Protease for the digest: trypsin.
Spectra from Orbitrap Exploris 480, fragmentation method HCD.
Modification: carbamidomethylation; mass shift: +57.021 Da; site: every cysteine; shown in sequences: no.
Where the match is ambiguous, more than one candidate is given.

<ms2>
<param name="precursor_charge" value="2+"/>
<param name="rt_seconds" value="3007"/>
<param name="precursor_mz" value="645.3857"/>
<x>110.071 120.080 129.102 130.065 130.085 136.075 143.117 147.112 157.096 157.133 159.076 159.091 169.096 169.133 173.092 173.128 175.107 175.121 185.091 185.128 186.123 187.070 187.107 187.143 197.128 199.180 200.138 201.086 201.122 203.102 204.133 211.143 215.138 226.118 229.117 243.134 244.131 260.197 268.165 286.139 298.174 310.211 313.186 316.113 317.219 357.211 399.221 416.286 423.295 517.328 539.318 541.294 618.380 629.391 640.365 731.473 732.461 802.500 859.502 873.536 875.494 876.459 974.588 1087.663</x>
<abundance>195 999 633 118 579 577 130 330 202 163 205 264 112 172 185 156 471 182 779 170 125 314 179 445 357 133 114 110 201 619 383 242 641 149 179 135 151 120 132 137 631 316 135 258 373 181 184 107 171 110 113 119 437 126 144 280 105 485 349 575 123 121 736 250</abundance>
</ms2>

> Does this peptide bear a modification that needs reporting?
No, there is none to report.

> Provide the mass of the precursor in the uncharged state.
Result 1288.757 Da; calc: (m/z − 1.00728) × 2.

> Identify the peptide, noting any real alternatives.
TTLTAAITKVLAS
Match confidence: very high, 99%

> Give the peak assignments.
y2-H2O = 159.076, a2 = 175.107, b2-H2O = 185.091, b2 = 203.102, internal-TAA-H2O = 226.118, internal-TAA = 244.131, b3-H2O = 298.174, internal-LTAA = 357.211, b4-H2O = 399.221, y5 = 517.328, b6-H2O = 541.294, y6 = 618.380, y7 = 731.473, y8 = 802.500, y9 = 873.536, y10 = 974.588, y11 = 1087.663